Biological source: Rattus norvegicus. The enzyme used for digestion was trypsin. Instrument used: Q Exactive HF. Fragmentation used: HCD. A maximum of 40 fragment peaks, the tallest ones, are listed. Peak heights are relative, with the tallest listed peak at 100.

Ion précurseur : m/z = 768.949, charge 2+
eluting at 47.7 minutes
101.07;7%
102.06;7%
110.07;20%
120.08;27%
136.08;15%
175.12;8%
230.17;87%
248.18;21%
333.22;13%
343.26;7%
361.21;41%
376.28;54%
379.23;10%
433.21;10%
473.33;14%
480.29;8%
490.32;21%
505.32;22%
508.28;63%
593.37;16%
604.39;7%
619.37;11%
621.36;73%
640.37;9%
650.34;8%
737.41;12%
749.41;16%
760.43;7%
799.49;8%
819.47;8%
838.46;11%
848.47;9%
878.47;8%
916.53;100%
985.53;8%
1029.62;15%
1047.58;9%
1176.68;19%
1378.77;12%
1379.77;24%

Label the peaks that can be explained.
y1 = 376.28, y2 = 490.32, y3 = 619.37, y5 = 819.47, y6 = 916.53, y7 = 1029.62, y8 = 1176.68, b1 = 361.21, b2 = 508.28, b3 = 621.36, b7 = 1047.58, a1 = 333.22, a2 = 480.29, a3 = 593.37, Imm-E = 102.06, Imm-F = 120.08, intact tag = 230.17

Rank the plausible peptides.
  (tmt)-MFLPSLENK(tmt) - 99%